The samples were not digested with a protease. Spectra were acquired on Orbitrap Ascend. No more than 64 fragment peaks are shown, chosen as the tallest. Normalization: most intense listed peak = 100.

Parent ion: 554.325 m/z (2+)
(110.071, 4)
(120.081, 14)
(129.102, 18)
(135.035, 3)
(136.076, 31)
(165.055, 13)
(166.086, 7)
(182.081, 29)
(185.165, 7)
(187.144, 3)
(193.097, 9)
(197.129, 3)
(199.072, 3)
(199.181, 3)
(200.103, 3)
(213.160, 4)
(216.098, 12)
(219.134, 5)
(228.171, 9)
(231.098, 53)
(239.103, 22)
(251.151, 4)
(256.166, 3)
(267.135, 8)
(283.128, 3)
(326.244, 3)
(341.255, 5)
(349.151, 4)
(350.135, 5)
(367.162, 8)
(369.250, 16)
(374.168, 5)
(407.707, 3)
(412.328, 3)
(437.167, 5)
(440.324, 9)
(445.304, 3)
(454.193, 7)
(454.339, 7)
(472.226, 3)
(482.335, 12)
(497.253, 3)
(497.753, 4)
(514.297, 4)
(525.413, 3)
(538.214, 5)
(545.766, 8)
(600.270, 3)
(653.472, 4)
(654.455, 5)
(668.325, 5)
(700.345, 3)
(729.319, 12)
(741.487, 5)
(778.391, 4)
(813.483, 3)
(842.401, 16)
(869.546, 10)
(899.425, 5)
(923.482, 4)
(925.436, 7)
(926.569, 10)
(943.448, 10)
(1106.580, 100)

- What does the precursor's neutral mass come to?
  The calculation (m/z − 1.00728) × 2 returns 1106.635 Da.

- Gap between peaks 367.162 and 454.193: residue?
  Taking the difference yields 87.031, in agreement with serine (S), residue mass 87.032.

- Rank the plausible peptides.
  VKVLITSQGY (98%)

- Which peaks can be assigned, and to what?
  immonium Y 136.076 | y1 182.081 | b2 228.171 | y2 239.103 | int. VLI 326.244 | int. KVL 341.255 | y3-H2O 349.151 | y3-NH3 350.135 | y3 367.162 | int. TSQG 374.168 | a4 412.328 | y4-NH3 437.167 | b4 440.324 | y4 454.193 | int. KVLI 454.339 | y5-NH3 538.214 | b6 654.455 | y6 668.325 | b7 741.487 | b8 869.546 | b9 926.569

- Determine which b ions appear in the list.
  b2, b4, b6, b7, b8 and b9.

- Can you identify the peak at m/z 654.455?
  The peak at m/z 654.455 is b6: the first 6 residues (VKVLIT), charge 1+.

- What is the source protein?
  Mediator of RNA polymerase II transcription subunit 17 (MED17, Q9NVC6), residues 475 to 484.